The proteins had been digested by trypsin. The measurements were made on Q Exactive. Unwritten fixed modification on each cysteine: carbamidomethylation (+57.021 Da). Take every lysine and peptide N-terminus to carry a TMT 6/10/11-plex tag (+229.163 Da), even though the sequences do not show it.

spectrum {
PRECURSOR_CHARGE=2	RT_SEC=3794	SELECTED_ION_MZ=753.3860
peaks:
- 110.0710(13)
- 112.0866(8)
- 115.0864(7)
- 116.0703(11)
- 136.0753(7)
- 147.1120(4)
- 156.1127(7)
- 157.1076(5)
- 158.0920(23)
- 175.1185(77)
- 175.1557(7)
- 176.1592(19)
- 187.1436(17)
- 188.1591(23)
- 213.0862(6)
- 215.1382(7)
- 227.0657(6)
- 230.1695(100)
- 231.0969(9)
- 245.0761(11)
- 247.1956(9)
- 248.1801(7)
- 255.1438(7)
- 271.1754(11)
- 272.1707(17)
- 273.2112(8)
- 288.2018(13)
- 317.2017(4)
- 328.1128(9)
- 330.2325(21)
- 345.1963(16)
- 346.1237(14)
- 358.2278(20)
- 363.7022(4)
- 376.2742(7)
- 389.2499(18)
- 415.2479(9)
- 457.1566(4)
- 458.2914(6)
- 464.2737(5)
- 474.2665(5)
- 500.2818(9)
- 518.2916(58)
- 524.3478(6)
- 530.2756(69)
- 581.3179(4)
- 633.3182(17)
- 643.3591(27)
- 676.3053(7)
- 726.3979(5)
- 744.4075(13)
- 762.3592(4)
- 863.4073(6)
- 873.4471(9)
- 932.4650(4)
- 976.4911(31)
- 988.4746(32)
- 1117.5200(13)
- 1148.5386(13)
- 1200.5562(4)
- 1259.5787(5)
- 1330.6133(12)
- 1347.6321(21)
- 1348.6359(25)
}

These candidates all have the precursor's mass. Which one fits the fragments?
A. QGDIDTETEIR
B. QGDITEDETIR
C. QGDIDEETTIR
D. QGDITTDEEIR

B: QGDITEDETIR.

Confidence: confident
Assigned peaks: 112.0866 -> immonium R-NH3, 157.1076 -> y1-H2O, 158.0920 -> y1-NH3, 175.1185 -> y1, 187.1436 -> internal IT-CO, 213.0862 -> internal TE-H2O, 215.1382 -> internal IT, 227.0657 -> internal ED-H2O, 230.1695 -> tag ion, 231.0969 -> internal TE, 245.0761 -> internal ED, 271.1754 -> y2-NH3, 288.2018 -> y2, 328.1128 -> internal TED-H2O, 330.2325 -> a1, 346.1237 -> internal TED, 358.2278 -> b1, 389.2499 -> y3, 415.2479 -> b2, 500.2818 -> y4-H2O, 518.2916 -> y4, 530.2756 -> b3, 633.3182 -> y5, 643.3591 -> b4, 726.3979 -> b5-H2O, 744.4075 -> b5, 762.3592 -> y6, 863.4073 -> y7, 873.4471 -> b6, 976.4911 -> y8, 988.4746 -> b7, 1117.5200 -> b8, 1148.5386 -> y10, 1200.5562 -> b9-H2O